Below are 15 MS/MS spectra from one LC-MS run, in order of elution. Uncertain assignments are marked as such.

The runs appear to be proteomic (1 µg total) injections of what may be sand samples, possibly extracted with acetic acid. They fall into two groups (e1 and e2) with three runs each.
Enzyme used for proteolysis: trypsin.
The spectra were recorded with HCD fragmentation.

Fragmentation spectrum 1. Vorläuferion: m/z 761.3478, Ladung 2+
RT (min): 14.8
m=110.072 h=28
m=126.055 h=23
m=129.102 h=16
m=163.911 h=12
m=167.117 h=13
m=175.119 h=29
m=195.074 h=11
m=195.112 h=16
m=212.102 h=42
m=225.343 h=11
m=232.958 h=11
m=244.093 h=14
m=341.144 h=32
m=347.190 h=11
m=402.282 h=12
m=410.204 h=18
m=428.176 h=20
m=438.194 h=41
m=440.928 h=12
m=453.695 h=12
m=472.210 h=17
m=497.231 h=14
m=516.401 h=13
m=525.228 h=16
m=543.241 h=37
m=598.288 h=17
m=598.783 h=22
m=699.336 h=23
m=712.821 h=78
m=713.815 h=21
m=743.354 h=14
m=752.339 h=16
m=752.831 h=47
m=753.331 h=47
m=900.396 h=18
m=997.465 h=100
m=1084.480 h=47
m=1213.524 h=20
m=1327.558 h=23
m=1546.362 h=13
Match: PPNESPSNGVAHC(cam)R (99%)
Formula: C61H96N22O22S
Peptide ends: one end was not made by the enzyme
Peak labels:
997.465 → y(9)
712.821 → y(13)²⁺
1084.480 → y(10)
753.331 → precursor-NH3²⁺+i
752.831 → precursor-NH3²⁺
212.102 → internal PN
438.194 → b(4)
543.241 → y(4)
341.144 → internal PNE
175.119 → y(1)
110.072 → imm H
1327.558 → y(12)
699.336 → y(6)
428.176 → internal PNES
1213.524 → y(11)
410.204 → a(4)
900.396 → y(8)
472.210 → y(3)
525.228 → b(5)
195.112 → b(2)
752.339 → precursor-H2O²⁺
244.093 → internal NE
497.231 → a(5)
167.117 → a(2)

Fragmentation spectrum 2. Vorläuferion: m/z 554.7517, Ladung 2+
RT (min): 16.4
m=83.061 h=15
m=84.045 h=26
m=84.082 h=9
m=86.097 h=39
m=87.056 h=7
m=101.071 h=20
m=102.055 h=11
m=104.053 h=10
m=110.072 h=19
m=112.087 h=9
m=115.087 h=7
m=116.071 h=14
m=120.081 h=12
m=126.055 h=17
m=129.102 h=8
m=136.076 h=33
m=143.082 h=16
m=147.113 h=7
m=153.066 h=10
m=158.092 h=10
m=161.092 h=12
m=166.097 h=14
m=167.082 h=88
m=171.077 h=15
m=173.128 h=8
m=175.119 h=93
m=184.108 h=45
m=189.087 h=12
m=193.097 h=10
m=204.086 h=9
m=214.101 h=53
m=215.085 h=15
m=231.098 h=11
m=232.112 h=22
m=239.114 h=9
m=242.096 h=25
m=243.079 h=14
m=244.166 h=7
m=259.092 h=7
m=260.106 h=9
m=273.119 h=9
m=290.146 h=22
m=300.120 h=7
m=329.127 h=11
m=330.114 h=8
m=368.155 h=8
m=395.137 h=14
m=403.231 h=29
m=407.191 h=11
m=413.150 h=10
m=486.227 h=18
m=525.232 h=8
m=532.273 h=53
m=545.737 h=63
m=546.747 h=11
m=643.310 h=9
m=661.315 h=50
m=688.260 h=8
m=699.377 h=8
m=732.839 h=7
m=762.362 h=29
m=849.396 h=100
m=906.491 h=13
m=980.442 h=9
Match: QMSTEEIDR (99%)
Formula: C43H73N13O19S
Peptide ends: one end was not made by the enzyme
Peak labels:
849.396 → y(7)
175.119 → y(1)
532.273 → y(4)
661.315 → y(5)
86.097 → imm L/I
762.362 → y(6)
403.231 → y(3)
84.045 → imm E-H2O
242.096 → b(2)-H2O
232.112 → a(2)
290.146 → y(2)
101.071 → a(1)
171.077 → internal ST-H2O
243.079 → b(2)-NH3
161.092 → internal ST-CO
189.087 → internal ST
329.127 → b(3)-H2O
102.055 → imm E
231.098 → internal TE
104.053 → imm M
158.092 → y(1)-NH3
643.310 → y(5)-H2O
980.442 → y(8)
273.119 → y(2)-NH3
260.106 → b(2)
112.087 → imm R-NH3
330.114 → b(3)-NH3
688.260 → b(6)-H2O
259.092 → internal EE

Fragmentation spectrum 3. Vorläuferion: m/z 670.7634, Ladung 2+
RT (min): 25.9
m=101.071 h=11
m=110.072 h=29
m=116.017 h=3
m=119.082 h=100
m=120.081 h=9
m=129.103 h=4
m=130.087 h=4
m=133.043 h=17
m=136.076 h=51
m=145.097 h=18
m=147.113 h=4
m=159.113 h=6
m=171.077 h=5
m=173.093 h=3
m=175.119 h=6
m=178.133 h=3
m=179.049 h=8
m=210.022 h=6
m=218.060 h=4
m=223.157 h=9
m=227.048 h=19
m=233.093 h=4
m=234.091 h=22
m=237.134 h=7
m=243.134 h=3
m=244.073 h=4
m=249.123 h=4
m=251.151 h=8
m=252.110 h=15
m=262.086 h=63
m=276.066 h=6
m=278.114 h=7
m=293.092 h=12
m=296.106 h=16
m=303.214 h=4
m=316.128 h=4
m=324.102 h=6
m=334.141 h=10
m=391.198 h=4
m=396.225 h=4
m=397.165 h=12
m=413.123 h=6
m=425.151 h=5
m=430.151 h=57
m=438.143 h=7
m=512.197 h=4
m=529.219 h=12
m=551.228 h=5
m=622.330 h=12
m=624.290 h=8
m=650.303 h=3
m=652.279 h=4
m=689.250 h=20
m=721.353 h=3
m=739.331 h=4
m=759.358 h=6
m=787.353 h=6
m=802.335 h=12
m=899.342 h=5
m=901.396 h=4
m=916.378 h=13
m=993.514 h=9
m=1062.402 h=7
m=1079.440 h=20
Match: TC(cam)YNLC(cam)VHNC(cam) (99%)
Formula: C53H81N17O18S3
Peptide ends: one end was not made by the enzyme
Peak labels:
262.086 → b(2)
430.151 → y(3)
136.076 → imm Y
110.072 → imm H
234.091 → a(2)
689.250 → y(5)
1079.440 → y(8)
133.043 → imm C(cam)
296.106 → internal C(cam)Y-CO
252.110 → internal HN
916.378 → y(7)
293.092 → y(2)
397.165 → internal C(cam)VH
802.335 → y(6)
529.219 → y(4)
179.049 → y(1)
278.114 → internal YN
237.134 → internal VH
438.143 → internal C(cam)YN
324.102 → internal C(cam)Y
413.123 → y(3)-NH3
276.066 → y(2)-NH3
551.228 → internal C(cam)YNL
425.151 → b(3)
391.198 → internal YNL
512.197 → y(4)-NH3
244.073 → b(2)-H2O
652.279 → b(5)

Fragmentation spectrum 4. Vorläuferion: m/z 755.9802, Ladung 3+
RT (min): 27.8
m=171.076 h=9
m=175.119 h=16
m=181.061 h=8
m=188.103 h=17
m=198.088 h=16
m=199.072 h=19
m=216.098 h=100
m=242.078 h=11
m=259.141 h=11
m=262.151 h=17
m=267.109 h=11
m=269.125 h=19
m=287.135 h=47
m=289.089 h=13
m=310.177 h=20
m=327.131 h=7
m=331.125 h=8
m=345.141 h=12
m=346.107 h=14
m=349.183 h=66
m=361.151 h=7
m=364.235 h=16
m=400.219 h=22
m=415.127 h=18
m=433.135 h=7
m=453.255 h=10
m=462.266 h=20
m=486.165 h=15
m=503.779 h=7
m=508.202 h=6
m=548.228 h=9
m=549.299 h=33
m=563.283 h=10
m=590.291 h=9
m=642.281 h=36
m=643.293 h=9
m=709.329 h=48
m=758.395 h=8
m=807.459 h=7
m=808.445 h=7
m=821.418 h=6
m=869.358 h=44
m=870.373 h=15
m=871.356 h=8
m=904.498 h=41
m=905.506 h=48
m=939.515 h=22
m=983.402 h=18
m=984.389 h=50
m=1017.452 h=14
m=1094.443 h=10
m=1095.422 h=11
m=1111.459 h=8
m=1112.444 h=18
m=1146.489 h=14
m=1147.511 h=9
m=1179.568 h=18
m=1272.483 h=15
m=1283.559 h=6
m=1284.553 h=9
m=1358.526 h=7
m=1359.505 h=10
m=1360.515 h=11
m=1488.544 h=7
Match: NTAIYSQESC(cam)QN(deam)C(cam)C(cam)SISSR (90%); NTAIYSQESC(cam)Q(deam)NC(cam)C(cam)SISSR (10%)
The peaks do not settle the modification site.
Formula: C87H140N28O37S3
Peak labels (best match):
216.098 → b(2)
349.183 → y(3)
984.389 → y(8)
709.329 → y(6)
287.135 → b(3)
869.358 → y(7)
549.299 → y(5)
400.219 → b(4)
462.266 → y(4)
269.125 → b(3)-H2O
199.072 → b(2)-NH3
1112.444 → y(9)
188.103 → a(2)
262.151 → y(2)
198.088 → b(2)-H2O
175.119 → y(1)
1272.483 → y(10)
345.141 → internal SQE
1095.422 → y(9)-NH3
1360.515 → y(11)+i
259.141 → a(3)
563.283 → b(5)
1359.505 → y(11)
1094.443 → y(9)-H2O
1488.544 → y(12)
327.131 → internal SQE-H2O
508.202 → internal YSQE

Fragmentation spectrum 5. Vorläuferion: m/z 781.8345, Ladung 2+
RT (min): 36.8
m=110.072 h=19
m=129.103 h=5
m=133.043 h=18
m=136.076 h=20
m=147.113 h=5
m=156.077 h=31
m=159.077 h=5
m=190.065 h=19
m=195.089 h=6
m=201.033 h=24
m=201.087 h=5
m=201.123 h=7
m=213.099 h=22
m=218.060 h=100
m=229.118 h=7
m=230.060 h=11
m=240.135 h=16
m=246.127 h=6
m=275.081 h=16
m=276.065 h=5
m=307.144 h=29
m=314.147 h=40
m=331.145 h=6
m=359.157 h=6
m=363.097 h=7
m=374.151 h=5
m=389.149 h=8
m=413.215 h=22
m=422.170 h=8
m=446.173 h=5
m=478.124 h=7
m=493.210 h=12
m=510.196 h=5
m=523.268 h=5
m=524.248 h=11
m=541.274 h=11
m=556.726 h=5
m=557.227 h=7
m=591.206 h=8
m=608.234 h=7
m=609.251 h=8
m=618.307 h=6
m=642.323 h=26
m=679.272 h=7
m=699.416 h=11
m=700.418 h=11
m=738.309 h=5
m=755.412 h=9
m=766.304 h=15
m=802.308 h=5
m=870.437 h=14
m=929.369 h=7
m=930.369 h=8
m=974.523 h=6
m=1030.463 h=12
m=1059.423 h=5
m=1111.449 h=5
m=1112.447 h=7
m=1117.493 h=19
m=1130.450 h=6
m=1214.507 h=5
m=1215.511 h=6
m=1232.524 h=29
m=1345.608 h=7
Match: GC(cam)IDSC(cam)DLTQVTGH (99%)
Formula: C61H99N19O25S2
Peptide ends: one end was not made by the enzyme
Peak labels:
218.060 → b(2)
314.147 → y(3)
156.077 → y(1)
1232.524 → y(11)
642.323 → y(6)
213.099 → y(2)
413.215 → y(4)
1117.493 → y(10)
110.072 → imm H
190.065 → a(2)
133.043 → imm C(cam)
870.437 → y(8)
1030.463 → y(9)
541.274 → y(5)
524.248 → y(5)-NH3
755.412 → y(7)
389.149 → internal C(cam)ID
363.097 → internal DSC(cam)
478.124 → internal DSC(cam)D
1345.608 → y(12)
229.118 → internal ID
201.123 → internal VT
1215.511 → y(11)-H2O+i
195.089 → y(2)-H2O
331.145 → b(3)
1214.507 → y(11)-H2O
523.268 → y(5)-H2O
159.077 → internal TG
276.065 → internal C(cam)D
446.173 → b(4)

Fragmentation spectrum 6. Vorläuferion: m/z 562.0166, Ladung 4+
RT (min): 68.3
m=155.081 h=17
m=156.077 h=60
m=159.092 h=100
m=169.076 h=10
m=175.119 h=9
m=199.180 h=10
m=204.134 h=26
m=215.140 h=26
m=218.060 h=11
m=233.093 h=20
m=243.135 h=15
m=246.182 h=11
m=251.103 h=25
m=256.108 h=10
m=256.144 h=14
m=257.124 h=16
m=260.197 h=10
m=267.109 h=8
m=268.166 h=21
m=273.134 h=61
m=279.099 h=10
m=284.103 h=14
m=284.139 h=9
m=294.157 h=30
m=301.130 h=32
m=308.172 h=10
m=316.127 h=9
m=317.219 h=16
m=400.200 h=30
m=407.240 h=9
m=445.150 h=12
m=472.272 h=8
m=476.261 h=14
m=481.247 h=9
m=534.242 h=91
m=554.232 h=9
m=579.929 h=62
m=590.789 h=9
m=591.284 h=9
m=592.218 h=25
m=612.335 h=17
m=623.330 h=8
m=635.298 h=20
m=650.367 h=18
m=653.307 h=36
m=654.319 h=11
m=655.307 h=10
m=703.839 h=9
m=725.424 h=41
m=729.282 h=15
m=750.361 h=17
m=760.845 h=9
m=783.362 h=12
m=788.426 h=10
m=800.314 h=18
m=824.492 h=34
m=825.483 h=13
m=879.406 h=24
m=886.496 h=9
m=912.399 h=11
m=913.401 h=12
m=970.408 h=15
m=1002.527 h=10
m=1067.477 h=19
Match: VGHLMDPWELPGLAHFC(cam)EH (99%)
Formula: C102H145N27O27S2
Peptide ends: one end was not made by the enzyme
Peak labels:
159.092 → imm W
534.242 → y(9)²⁺
156.077 → y(1)
653.307 → b(6)
294.157 → b(3)
592.218 → y(4)
268.166 → internal LPG
635.298 → b(6)-H2O
1067.477 → y(9)
800.314 → y(6)
750.361 → b(7)
729.282 → y(5)
476.261 → internal PGLAH
445.150 → y(3)
913.401 → y(7)
654.319 → b(17)³⁺
308.172 → internal GHL
655.307 → y(11)²⁺
590.789 → y(10)²⁺
407.240 → b(4)
267.109 → y(2)-H2O
623.330 → internal PGLAHF

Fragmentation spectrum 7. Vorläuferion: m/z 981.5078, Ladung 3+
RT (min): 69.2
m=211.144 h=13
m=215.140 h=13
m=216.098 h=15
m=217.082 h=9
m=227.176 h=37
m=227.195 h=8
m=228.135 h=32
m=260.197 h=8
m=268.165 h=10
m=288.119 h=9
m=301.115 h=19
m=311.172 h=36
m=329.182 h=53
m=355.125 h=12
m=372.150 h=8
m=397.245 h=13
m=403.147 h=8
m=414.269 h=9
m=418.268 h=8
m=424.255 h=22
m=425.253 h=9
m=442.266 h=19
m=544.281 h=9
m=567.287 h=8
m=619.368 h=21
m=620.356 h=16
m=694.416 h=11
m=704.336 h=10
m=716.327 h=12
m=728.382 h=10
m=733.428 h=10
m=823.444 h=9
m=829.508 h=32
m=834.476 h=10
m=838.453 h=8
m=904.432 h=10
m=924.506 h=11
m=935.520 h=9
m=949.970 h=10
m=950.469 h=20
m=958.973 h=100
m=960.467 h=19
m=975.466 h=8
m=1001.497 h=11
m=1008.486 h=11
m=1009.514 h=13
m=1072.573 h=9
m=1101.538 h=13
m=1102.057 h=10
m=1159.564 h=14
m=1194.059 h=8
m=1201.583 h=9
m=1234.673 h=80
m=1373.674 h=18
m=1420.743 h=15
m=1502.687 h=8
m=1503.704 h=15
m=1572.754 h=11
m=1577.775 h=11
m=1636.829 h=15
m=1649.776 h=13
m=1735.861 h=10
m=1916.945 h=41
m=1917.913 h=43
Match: LNTLLANGEVPGLFEGDEHTTLMTQIK picked at isotope +1 (80%); LNTLLAN(deam)GEVPGLFEGDEHTTLMTQIK (15%)
The 1 Da shift has two readings: isotope or deamidation.
Peak labels (best match):
958.973 → y(17)²⁺
329.182 → b(3)
1916.945 → y(17)
311.172 → b(3)-H2O
228.135 → b(2)
424.255 → b(4)-H2O
950.469 → y(17)-NH3²⁺
442.266 → b(4)
301.115 → internal NGE
1373.674 → y(12)
1101.538 → y(20)²⁺
1649.776 → y(14)
949.970 → y(17)-H2O²⁺
834.476 → y(7)
268.165 → internal PGL
733.428 → y(6)
1072.573 → y(9)
414.269 → a(4)
935.520 → y(8)
260.197 → y(2)
372.150 → internal ANGE

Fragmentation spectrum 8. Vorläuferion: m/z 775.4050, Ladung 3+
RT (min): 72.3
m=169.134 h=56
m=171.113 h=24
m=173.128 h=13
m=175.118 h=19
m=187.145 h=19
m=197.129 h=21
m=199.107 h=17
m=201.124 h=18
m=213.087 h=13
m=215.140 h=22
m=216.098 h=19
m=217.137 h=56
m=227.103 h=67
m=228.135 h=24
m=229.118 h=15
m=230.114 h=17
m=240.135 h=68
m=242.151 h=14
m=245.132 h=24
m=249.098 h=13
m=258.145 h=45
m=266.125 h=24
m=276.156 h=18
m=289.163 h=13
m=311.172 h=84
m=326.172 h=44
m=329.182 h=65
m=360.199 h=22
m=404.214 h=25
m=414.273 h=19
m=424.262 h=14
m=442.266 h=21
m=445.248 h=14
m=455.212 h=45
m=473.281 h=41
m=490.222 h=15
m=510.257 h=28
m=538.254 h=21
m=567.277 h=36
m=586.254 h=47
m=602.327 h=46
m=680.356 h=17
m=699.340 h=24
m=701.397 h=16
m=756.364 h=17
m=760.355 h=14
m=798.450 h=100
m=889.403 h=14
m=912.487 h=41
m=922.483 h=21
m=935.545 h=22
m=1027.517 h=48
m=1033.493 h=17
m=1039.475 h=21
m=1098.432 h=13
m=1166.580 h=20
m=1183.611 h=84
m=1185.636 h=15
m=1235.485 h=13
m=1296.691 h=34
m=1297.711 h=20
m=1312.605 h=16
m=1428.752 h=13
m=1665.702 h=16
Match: GLSAIPEVEMIGVDNPVELANR picked at isotope +1 (99%)
Formula: C100H167N27O34S
Peak labels:
798.450 → y(7)
311.172 → b(4)-H2O
1183.611 → y(11)
240.135 → b(3)-H2O
227.103 → internal PE
329.182 → b(4)
169.134 → internal PV-CO
217.137 → internal MI-CO
1027.517 → b(10)
586.254 → internal PEVEM
602.327 → y(5)
258.145 → b(3)
455.212 → internal PEVE
326.172 → internal PEV
912.487 → y(8)
473.281 → y(4)
1296.691 → b(13)
699.340 → internal PEVEMI
171.113 → b(2)
245.132 → internal MI
360.199 → y(3)
442.266 → b(5)
197.129 → internal PV
1166.580 → y(11)-NH3
175.118 → y(1)
414.273 → a(5)
201.124 → internal LS
199.107 → internal PE-CO
701.397 → y(6)
229.118 → internal EV
424.262 → b(5)-H2O
173.128 → internal LS-CO
289.163 → y(2)

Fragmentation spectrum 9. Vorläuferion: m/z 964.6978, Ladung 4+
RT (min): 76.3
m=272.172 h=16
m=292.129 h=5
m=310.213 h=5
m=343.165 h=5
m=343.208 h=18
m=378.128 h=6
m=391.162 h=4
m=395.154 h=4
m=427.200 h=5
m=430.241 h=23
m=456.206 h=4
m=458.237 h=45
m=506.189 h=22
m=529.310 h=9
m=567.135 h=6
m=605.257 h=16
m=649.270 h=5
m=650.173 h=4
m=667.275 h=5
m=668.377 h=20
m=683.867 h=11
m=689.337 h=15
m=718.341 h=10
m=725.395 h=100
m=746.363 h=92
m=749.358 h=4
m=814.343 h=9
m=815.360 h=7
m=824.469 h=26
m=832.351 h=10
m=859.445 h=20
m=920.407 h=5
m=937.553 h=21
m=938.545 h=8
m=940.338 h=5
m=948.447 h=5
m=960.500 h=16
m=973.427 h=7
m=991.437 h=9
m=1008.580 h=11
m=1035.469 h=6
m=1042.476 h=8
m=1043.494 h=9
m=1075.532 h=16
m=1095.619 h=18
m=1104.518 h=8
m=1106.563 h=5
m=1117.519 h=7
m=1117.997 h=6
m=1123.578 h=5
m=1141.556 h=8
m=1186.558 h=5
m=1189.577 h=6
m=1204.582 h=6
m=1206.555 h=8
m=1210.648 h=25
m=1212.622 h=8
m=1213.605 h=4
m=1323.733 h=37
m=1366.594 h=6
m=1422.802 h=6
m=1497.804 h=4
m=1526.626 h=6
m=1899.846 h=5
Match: FGSYFTEPLVAGLDDTNKPYIC(cam)C(cam)MDTIGC(cam)VSAPR picked at isotope +1 (95%)
Formula: C168H256N42O54S4
Peak labels:
746.363 → y(7)
430.241 → y(4)
859.445 → y(8)
343.208 → y(3)
272.172 → y(2)
1075.532 → y(10)
960.500 → y(9)
689.337 → y(6)
832.351 → b(7)
814.343 → b(7)-H2O
529.310 → y(5)
1206.555 → y(11)
1042.476 → b(9)
1141.556 → b(10)
1366.594 → y(12)
567.135 → internal C(cam)C(cam)MD
1526.626 → y(13)
292.129 → b(3)
1899.846 → y(16)
310.213 → internal PLV

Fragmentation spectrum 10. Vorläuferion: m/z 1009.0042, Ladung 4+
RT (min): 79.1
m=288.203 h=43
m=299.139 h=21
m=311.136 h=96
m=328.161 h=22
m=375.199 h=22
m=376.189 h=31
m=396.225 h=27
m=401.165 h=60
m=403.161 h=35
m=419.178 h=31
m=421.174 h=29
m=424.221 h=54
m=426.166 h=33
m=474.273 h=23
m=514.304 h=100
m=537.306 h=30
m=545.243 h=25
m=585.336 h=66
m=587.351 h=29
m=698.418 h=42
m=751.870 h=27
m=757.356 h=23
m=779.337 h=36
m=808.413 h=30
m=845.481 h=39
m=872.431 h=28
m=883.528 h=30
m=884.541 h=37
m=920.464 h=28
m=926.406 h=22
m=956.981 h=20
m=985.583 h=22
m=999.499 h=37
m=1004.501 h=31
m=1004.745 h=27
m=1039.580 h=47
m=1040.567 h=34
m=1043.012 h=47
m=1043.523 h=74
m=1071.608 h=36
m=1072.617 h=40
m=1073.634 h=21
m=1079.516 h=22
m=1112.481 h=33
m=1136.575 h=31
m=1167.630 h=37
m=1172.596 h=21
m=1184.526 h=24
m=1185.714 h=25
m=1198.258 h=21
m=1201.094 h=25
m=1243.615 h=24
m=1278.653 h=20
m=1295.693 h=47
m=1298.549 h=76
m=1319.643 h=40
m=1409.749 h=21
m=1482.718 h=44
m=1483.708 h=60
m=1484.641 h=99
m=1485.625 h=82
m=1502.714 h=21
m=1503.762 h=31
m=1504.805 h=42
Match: QQALIAEIANHDSQIESVSSAANDMIQQGHFLAPEIR picked at isotope +1 (65%); QQALIAEIAN(deam)HDSQIESVSSAANDMIQQGHFLAPEIR (10%); Q(deam)QALIAEIANHDSQIESVSSAANDMIQQGHFLAPEIR (5%); something unlisted (20%)
Peak labels (best match):
514.304 → y(4)
311.136 → b(3)-NH3
585.336 → y(5)
424.221 → b(4)-NH3
1039.580 → y(9)
1295.693 → y(11)
1043.012 → y(19)²⁺
288.203 → y(2)
698.418 → y(6)
845.481 → y(7)
999.499 → y(18)²⁺
1167.630 → y(10)
1004.501 → precursor-NH3⁴⁺
537.306 → b(5)-NH3
808.413 → b(15)-NH3²⁺
920.464 → y(16)²⁺
872.431 → b(16)-H2O²⁺
751.870 → b(14)-NH3²⁺
1004.745 → precursor-NH3⁴⁺+i
328.161 → b(3)
1172.596 → b(11)-NH3
1502.714 → b(14)-NH3
1278.653 → y(11)-NH3

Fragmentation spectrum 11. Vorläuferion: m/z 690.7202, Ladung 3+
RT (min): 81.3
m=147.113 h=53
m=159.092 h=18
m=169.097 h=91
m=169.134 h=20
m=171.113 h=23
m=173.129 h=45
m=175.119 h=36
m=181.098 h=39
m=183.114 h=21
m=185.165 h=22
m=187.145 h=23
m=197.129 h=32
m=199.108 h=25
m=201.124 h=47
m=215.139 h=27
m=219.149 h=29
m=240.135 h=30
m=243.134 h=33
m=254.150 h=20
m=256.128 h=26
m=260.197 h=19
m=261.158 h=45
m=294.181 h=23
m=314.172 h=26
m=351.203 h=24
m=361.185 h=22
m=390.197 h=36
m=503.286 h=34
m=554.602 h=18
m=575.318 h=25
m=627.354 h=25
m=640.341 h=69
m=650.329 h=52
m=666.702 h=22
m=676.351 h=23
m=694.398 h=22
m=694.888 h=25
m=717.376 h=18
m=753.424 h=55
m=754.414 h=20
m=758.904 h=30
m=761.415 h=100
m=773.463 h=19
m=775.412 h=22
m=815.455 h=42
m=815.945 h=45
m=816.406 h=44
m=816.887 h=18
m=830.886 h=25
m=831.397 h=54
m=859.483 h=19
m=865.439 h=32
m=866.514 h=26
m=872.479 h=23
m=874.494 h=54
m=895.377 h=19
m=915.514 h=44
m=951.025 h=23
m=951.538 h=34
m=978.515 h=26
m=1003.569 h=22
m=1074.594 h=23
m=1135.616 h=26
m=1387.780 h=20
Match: APASLLEALEAHLIHLEGGK picked at isotope +1 (99%)
Formula: C93H153N25O28
Peak labels:
169.097 → b(2)
640.341 → y(6)
753.424 → b(8)
147.113 → y(1)
261.158 → y(3)
915.514 → y(17)²⁺
815.455 → y(15)²⁺
390.197 → y(4)
503.286 → y(5)
758.904 → y(14)²⁺
240.135 → b(3)
256.128 → internal PAS
866.514 → b(9)
314.172 → internal LEA
1074.594 → y(10)
951.025 → y(18)²⁺
694.398 → y(13)²⁺
1003.569 → y(9)
1387.780 → y(13)

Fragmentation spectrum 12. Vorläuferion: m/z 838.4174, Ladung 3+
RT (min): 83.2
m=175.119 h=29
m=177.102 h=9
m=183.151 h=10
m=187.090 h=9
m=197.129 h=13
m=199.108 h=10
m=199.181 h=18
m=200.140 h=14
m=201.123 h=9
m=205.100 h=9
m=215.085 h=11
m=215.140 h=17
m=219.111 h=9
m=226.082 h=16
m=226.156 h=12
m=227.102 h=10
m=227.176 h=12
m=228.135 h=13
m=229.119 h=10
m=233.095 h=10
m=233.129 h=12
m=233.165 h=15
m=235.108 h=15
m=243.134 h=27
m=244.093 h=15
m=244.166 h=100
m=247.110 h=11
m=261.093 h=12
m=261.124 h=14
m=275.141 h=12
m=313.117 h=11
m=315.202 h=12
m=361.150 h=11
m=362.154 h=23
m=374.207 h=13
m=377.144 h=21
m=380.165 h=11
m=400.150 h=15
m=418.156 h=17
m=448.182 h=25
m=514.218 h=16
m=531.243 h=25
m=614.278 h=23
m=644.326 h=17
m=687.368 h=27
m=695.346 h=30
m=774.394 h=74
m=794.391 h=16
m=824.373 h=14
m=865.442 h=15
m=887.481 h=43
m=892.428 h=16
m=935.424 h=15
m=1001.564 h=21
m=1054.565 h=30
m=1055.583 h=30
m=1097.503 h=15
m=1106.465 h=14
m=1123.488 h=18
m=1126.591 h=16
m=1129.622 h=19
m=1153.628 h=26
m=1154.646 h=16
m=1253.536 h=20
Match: MTFLGDNNTEFLEIISSENIPK picked at isotope +1 (85%); something unlisted (15%)
Formula: C111H174N26O38S
Peak labels:
244.166 → y(2)
774.394 → y(7)
887.481 → y(8)
687.368 → y(6)
362.154 → b(3)-H2O
1253.536 → b(11)-NH3
1129.622 → y(10)
1123.488 → b(10)
418.156 → internal SSEN
1106.465 → b(10)-NH3
226.156 → y(2)-H2O
215.085 → b(2)-H2O
380.165 → b(3)
233.095 → b(2)
205.100 → a(2)

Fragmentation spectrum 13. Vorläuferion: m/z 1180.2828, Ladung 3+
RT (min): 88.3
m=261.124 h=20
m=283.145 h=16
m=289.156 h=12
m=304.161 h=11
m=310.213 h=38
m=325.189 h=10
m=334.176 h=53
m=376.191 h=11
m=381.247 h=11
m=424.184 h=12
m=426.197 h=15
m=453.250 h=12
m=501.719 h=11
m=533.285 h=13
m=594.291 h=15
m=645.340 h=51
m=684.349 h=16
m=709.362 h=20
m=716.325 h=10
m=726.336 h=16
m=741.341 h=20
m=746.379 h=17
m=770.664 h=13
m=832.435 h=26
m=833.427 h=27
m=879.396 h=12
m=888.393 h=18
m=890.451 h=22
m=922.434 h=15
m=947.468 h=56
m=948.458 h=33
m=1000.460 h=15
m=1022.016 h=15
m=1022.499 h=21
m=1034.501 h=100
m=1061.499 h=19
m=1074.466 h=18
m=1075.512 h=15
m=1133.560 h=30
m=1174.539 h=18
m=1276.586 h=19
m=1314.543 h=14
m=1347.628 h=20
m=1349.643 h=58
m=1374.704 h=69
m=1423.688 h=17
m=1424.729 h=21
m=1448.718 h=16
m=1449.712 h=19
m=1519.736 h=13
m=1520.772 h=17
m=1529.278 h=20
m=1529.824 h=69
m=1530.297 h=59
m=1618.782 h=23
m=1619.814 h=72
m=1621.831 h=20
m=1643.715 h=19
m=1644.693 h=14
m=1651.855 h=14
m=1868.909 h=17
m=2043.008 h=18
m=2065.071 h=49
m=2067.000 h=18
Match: AVYFPIVPSSIGEIPVHISAIASQGGDAVEMNLR picked at isotope +1 (90%)
Formula: C159H253N41O48S
Peak labels:
1374.704 → y(27)²⁺
947.468 → y(8)
334.176 → b(3)
2065.071 → y(20)
310.213 → internal PIV
832.435 → y(7)
1618.782 → y(16)
1347.628 → y(13)
1529.278 → y(30)²⁺
1061.499 → y(10)
1276.586 → y(12)
1868.909 → y(18)
1520.772 → y(30)-NH3²⁺
533.285 → y(4)

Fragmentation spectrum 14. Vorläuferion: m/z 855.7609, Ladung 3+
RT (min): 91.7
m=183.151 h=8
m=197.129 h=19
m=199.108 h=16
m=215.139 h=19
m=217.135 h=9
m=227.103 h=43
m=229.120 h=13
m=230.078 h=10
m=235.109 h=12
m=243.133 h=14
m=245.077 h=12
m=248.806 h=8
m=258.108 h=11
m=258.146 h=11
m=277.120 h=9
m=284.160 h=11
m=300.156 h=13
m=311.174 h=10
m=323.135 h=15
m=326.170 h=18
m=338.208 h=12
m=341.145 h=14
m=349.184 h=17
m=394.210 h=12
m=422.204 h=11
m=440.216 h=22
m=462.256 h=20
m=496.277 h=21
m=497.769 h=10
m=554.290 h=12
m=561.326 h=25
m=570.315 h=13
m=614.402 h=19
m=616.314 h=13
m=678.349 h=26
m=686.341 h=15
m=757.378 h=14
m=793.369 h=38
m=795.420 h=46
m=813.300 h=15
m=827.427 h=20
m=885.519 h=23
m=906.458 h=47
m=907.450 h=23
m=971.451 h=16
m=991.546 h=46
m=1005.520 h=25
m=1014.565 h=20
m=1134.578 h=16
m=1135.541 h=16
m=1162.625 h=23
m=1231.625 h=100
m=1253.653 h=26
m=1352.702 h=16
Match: ELIADWQDVYVPEVIDELSSSR picked at isotope +2 (90%)
Formula: C114H175N27O40
Peak labels:
1231.625 → y(11)
906.458 → y(8)
793.369 → y(7)
678.349 → y(6)
1005.520 → y(9)
215.139 → a(2)
326.170 → internal VPE
349.184 → y(3)
1134.578 → y(10)
971.451 → b(8)
243.133 → b(2)
300.156 → internal IAD
616.314 → y(11)²⁺
338.208 → b(3)-H2O

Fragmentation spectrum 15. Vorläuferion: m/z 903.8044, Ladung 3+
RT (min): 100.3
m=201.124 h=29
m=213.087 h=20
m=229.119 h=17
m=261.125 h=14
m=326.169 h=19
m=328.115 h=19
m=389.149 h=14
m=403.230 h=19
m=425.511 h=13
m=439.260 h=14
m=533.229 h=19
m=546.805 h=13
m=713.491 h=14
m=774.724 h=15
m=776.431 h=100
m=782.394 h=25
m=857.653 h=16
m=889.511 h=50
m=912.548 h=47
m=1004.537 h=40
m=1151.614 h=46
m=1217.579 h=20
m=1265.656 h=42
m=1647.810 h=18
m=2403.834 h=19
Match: EVDPDIITGYNILNFDLPYILDR picked at isotope +1 (90%)
Formula: C125H190N28O39
Peak labels:
776.431 → y(6)
889.511 → y(7)
1151.614 → y(9)
1265.656 → y(10)
1004.537 → y(8)
201.124 → a(2)
782.394 → b(7)
1217.579 → b(11)
213.087 → internal DP
326.169 → internal PDI
328.115 → internal DPD
403.230 → y(3)
229.119 → b(2)
261.125 → internal PY